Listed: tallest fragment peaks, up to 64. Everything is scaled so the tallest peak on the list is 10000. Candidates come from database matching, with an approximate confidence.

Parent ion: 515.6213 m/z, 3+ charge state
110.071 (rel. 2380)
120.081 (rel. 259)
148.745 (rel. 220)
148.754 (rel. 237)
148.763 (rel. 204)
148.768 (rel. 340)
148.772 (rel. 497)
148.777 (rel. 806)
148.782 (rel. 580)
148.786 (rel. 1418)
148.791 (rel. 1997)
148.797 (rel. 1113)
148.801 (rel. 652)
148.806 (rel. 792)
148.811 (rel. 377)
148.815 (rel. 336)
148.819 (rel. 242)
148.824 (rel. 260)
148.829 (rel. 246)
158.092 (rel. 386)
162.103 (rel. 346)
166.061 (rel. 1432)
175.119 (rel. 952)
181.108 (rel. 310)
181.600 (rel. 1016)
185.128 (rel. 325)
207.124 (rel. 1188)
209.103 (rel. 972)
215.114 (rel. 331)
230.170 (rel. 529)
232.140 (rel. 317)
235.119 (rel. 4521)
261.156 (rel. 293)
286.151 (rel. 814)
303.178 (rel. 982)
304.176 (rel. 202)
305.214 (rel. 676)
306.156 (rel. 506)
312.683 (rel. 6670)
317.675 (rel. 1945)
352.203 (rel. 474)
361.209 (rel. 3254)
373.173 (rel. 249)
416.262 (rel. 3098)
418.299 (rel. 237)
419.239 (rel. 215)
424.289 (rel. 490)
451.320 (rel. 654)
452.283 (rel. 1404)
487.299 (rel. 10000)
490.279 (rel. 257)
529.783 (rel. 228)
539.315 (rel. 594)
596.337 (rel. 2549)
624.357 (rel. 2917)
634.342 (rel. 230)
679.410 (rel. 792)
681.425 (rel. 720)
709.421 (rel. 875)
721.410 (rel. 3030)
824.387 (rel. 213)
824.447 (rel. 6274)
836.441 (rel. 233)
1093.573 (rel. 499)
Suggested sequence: (+304.21)-FSGLDPHALAGR 0.99
PTMs: a TMTpro tag on the N-terminus
Molecular formula: C63[13C]7H110N18[15N]2O19
Monoisotopic mass: 1543.8432 Da
Intensity explained: 76%
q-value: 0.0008
From protein: Cysteine sulfinic acid decarboxylase (Csad, Q9DBE0)
Location: 94-105
Neutral mass: 1543.842 Da
Specificity: one end was not made by the enzyme
Stretches of unproven order: none
Marked peaks:
- y1 +R, 175.119
- y2 +G, 232.140
- y3 +A, 303.178
- y4 +L, 416.262
- y5 +A, 487.299
- y6 +H, 624.357
- y6²⁺, 312.683
- y7 +P, 721.410
- y7²⁺, 361.209
- y8 +D, 836.441
- y11 +SGL, 1093.573
- b1 +(+304.21)-F, 452.283
- b2 +S, 539.315
- b3 +G, 596.337
- b4 +L, 709.421
- b5 +D, 824.447
- b7²⁺ +PH, 529.783
- y1-NH3, 158.092
- y2-NH3, 215.114
- y3-NH3, 286.151
- a1, 424.289
- a4, 681.425
- internal HA-CO, 181.108
- internal AL, 185.128
- internal PH-CO, 207.124
- internal HA, 209.103
- internal PH, 235.119
- internal PHA, 306.156
- internal SGLD, 373.173
- internal PHAL, 419.239
- internal PHALA, 490.279
- Imm-H, 110.071
- Imm-F, 120.081
- tag ion, 305.214
- y3 M+1, 304.176

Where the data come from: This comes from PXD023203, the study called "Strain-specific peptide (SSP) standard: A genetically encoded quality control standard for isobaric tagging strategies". Organism of origin: Mus musculus. The sample: material: liver; mixed channels: liver from 8 mouse strains (129S1/SvImJ, A/J, C57BL/6J, CAST/EiJ, NOD/ShiLtJ, NZO/HlLtJ, PWK/PhJ, WSB/EiJ). Cleaved with trypsin. Acquired on Orbitrap Eclipse with HCD.